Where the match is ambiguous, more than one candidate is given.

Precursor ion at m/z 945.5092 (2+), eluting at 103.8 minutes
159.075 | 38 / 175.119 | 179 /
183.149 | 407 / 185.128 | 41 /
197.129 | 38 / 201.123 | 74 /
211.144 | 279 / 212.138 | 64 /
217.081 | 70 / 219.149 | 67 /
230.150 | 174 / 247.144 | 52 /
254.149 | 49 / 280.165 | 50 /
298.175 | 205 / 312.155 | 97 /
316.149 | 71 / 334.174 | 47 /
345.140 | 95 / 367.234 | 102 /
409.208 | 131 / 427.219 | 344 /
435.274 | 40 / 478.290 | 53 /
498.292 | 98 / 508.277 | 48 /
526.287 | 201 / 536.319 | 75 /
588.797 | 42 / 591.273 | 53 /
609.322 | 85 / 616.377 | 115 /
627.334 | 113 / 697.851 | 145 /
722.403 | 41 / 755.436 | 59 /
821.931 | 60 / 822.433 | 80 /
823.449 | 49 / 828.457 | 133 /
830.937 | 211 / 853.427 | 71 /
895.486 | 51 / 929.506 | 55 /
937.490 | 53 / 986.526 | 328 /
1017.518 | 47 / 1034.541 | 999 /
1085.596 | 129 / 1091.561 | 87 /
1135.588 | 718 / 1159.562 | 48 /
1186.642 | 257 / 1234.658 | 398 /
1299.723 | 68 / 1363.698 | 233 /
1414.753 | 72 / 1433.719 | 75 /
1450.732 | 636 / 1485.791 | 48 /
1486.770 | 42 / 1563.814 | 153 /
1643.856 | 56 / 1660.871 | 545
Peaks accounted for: 175.119 = y1, 183.149 = internal-PL-CO, 201.123 = internal-LS, 211.144 = internal-PL, 212.138 = b2-H2O, 217.081 = internal-SE, 230.150 = b2, 280.165 = internal-PLS-H2O, 298.175 = internal-PLS, 316.149 = internal-SEV, 427.219 = internal-PLSE, 435.274 = y3, 526.287 = internal-PLSEV, 536.319 = y4, 609.322 = y10-NH3^2+, 627.334 = internal-PLSEVT, 722.403 = y5, 755.436 = b7, 821.931 = y14-H2O^2+, 822.433 = y14-NH3^2+, 823.449 = y6, 830.937 = y14^2+, 937.490 = y7, 1017.518 = y8-NH3, 1034.541 = y8, 1135.588 = y9, 1234.658 = y10, 1363.698 = y11, 1450.732 = y12, 1563.814 = y13, 1643.856 = y14-NH3, 1660.871 = y14
Possible sequences:
- TKPLSEVTPNTWTFLR - 0.99
Formula: C87H136N22O25
Calculated mass: 1889.0047 Da
Mass error: -0.4 ppm
Backbone bonds with an ion: 13 of 15
Protein: Phosphomannomutase/phosphoglucomutase (algC, Q5LUV6)
Residues: 2-17
Protein's organism: Ruegeria pomeroyi
Measured neutral mass: 1889.004 Da
Order taken from the database: T1-K2, F14-L15
Likely co-fragmented peptide: FVSAADITVGTPDISLAGR (2+), giving 247.144 = b2, 334.174 = b3, 591.273 = b6, 616.377 = y6, 828.457 = y8, 929.506 = y9, 986.526 = y10, 1085.596 = y11, 1186.642 = y12, 1299.723 = y13, 1414.753 = y14, 1485.791 = y15

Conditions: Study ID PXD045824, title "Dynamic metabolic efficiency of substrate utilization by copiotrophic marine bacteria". Organisms in this study: Alteromonas macleodii and Ruegeria pomeroyi DSS-3. The sample: strain: DSS-3; material: cells; medium: glucose + acetate. Protein digestion was performed with trypsin. Instrument | Orbitrap Fusion.